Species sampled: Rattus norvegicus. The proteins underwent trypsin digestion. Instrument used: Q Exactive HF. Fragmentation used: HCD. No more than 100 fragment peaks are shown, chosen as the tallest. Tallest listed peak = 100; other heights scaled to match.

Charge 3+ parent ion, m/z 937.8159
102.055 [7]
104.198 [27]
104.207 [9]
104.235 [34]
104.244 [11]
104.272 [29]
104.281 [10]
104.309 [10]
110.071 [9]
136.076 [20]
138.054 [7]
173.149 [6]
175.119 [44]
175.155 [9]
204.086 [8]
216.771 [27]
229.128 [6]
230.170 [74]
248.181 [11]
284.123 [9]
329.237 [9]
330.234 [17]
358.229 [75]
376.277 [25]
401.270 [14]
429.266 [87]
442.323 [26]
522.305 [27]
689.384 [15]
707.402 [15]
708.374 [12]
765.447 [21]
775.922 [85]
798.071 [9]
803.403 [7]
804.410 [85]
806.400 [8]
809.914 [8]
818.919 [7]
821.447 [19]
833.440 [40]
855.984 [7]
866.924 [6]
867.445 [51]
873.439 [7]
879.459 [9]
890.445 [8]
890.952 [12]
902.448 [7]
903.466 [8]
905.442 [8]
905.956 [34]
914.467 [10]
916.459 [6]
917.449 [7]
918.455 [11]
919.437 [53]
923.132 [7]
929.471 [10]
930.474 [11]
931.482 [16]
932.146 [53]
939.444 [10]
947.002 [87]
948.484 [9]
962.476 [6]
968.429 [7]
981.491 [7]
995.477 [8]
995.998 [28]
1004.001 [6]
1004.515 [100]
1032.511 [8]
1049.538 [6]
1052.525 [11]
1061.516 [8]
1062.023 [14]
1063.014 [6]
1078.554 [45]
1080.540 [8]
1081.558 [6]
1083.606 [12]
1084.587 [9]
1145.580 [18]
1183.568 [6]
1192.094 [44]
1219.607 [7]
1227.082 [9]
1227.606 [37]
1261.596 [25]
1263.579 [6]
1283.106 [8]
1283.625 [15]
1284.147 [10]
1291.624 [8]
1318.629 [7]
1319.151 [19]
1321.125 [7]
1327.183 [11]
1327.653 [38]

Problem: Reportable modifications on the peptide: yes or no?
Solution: Yes. On the peptide: a TMT 6/10/11-plex tag on the N-terminus, deamidation on N6 and a TMT 6/10/11-plex tag on K10.

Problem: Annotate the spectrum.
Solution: 102.055 [immonium E], 136.076 [immonium Y], 175.119 [y1], 229.128 [y2-NH3], 230.170 [intact tag], 330.234 [a1], 358.229 [b1], 401.270 [a2], 429.266 [b2], 522.305 [y4], 689.384 [b4], 708.374 [y6], 775.922 [y11^2], 804.410 [b5], 809.914 [b10^2], 821.447 [y7], 833.440 [y12^2], 867.445 [b11^2], 890.445 [y13^2], 890.952 [y13^2 iso1], 919.437 [b6], 931.482 [b12^2], 932.146 [precursor-NH3^3], 947.002 [y14^2], 995.998 [b13^2], 1004.515 [y15^2], 1032.511 [b7], 1052.525 [b14^2], 1061.516 [y9-NH3], 1062.023 [y16^2], 1078.554 [y9], 1145.580 [b16^2], 1183.568 [y18-NH3^2], 1192.094 [y18^2], 1227.082 [b17^2], 1227.606 [y19^2], 1261.596 [b9], 1283.625 [b18^2], 1319.151 [b19^2]

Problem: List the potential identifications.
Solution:
1. [TMT6plex]-QAPYDN[Deamidated]LNDK[TMT6plex]DQELGEYLAR [very likely, 90%]
2. [TMT6plex]-QAPYDNLN[Deamidated]DK[TMT6plex]DQELGEYLAR [long shot, 10%]
The fragments leave the site open.